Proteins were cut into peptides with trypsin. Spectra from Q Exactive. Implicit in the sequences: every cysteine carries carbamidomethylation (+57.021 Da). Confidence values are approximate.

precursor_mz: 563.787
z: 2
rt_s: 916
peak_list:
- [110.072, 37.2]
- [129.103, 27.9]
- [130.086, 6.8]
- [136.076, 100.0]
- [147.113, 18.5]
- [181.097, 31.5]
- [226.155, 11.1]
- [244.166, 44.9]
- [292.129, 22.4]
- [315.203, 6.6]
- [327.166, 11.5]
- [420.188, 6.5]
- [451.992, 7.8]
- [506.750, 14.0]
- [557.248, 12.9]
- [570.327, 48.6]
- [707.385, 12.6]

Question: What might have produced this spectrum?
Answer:
- YQQHPGTAPK, confident

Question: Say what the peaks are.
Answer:
H immonium: 110.072
y1-H2O: 129.103
y1-NH3: 130.086
Y immonium: 136.076
y1: 147.113
y2-H2O: 226.155
y2: 244.166
b2: 292.129
y3: 315.203
int PGTA: 327.166
b3: 420.188
b4: 557.248
y6: 570.327
y7: 707.385